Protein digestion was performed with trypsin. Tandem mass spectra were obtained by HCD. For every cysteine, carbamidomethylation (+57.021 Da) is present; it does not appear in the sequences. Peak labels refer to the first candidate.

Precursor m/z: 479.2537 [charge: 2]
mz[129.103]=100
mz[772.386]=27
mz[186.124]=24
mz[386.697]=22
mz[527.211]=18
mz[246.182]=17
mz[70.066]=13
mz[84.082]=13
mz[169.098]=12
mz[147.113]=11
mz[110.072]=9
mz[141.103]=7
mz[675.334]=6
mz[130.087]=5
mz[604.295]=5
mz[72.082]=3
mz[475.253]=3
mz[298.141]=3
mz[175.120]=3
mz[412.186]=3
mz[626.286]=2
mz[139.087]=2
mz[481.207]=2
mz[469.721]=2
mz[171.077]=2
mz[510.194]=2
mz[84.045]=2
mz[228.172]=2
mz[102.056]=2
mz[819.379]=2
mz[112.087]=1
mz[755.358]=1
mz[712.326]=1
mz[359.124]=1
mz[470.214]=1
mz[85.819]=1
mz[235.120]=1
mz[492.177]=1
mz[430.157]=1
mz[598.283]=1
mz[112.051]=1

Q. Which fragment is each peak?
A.
- 147.11: y1
- 246.18: y2
- 475.25: y4
- 604.30: y5
- 675.33: y6
- 772.39: y7
- 386.70: y7 2+
- 186.12: b2
- 712.33: b7
- 129.10: y1-H2O
- 130.09: y1-NH3
- 228.17: y2-H2O
- 755.36: y7-NH3
- 169.10: b2-NH3
- 298.14: internal PAE
- 359.12: internal END
- 412.19: internal PAEN
- 430.16: internal AEND
- 527.21: internal PAEND
- 70.07: immonium P
- 72.08: immonium V
- 84.05: immonium E-H2O
- 84.08: immonium K-NH3
- 102.06: immonium E

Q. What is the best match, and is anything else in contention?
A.
1) GKPAENDVK - 99%

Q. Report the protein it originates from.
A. Ubiquitin-like domain-containing CTD phosphatase 1 (UBLCP1, Q8WVY7), residues 52 to 60.

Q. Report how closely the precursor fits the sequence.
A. The mass error is +0.1 ppm, as the calculated m/z is 479.2536.

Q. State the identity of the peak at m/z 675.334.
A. Identity of m/z 675.334: y6 - the last 6 residues (AENDVK), charge 1+.

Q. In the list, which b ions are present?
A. b2 and b7.